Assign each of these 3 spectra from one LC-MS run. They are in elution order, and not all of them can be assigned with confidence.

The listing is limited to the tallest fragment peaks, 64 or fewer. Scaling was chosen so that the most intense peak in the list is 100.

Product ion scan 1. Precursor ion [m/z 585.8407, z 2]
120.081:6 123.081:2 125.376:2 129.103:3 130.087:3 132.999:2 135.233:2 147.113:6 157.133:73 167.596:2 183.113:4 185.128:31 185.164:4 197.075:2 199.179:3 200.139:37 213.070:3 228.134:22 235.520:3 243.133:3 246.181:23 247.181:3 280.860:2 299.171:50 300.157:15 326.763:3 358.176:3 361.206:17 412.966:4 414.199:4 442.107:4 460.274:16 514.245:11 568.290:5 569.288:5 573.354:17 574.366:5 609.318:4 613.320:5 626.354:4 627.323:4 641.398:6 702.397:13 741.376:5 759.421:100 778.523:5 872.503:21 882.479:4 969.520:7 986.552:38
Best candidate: AINIGQ(deam)LVDVK
ID confidence: 0.99
Modifications: deamidation on Q6 | Precursor error: +1.1 ppm | Matched intensity: 81% | Source protein: Protein RRP5 homolog (PDCD11, Q14690) | Taxon: Homo sapiens
Fragment ions: y1-H2O 129.103, y1-NH3 130.087, y1 147.113, a2 157.133, b2 185.128, internal IN-CO 200.139, internal IN 228.134, internal Q(deam)L 243.133, y2 246.181, b3 299.171, internal IGQ(deam) 300.157, y3 361.206, internal NIGQ(deam) 414.199, y4 460.274, y5 573.354, y6 702.397, y7 759.421, y8 872.503, y9-NH3 969.520, y9 986.552

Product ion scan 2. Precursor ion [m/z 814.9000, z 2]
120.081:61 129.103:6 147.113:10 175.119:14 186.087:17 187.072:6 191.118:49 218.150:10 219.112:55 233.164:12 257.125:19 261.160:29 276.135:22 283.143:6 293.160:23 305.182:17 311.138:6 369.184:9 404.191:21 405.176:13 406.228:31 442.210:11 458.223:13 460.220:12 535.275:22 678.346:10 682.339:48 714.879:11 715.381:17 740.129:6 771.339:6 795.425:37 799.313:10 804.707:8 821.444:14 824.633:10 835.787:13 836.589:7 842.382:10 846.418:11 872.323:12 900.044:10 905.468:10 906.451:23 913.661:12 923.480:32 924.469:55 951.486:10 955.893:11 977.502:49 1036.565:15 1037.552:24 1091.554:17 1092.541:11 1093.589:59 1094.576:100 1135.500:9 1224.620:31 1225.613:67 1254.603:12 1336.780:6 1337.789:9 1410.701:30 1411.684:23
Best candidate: FAGQ(deam)MGIQLFETSAK
ID confidence: 0.65
Alternative assignments: FAGQMGIQ(deam)LFETSAK - 0.35
The fragments leave the site open.
Source protein: Ras-related protein Rab-35 (RAB35, Q15286) | Taxon: Homo sapiens
Fragment ions, assuming the first: immonium F 120.081, y1-H2O 129.103, y1 147.113, internal GQ(deam) 187.072, a2 191.118, y2 218.150, b2 219.112, internal LF-CO 233.164, internal LF 261.160, b3 276.135, y3 305.182, b4 405.176, y4 406.228, y5 535.275, y6 682.339, y7 795.425, y8-H2O 905.468, y8-NH3 906.451, y8 923.480, y9 1036.565, y10 1093.589, y11 1224.620, y13 1410.701

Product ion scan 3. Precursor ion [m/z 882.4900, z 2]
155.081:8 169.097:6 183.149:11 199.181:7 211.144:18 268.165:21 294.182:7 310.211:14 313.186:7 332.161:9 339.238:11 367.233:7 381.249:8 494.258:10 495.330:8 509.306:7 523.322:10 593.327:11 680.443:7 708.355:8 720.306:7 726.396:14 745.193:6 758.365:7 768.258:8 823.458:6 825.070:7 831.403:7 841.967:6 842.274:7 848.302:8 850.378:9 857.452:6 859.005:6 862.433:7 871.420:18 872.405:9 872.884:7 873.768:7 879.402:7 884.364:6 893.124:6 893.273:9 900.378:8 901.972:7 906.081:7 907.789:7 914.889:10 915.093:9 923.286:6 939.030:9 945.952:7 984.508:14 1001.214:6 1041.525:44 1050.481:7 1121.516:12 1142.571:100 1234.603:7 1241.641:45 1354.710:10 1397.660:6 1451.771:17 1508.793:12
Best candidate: AALGPLVTGLYDVQ(deam)AFK
ID confidence: 0.90
Modifications: deamidation on Q14 | Precursor error: +8.4 ppm | Matched intensity: 58% | Source protein: Uridine 5'-monophosphate synthase (UMPS, P11172) | Taxon: Homo sapiens
Fragment ions: internal GP 155.081, internal PL-CO 183.149, internal PL 211.144, internal LGP 268.165, y2 294.182, internal PLV 310.211, b4 313.186, internal GPLV 367.233, internal LGPL 381.249, y4 494.258, a6 495.330, b6 523.322, y5 593.327, y6 708.355, y13^2 726.396, y7 871.420, y8 984.508, y9 1041.525, y10 1142.571, y11 1241.641, y12 1354.710, y13 1451.771, y14 1508.793

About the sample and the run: The sample was obtained from Homo sapiens. The digestion used trypsin. Fragmentation type: HCD.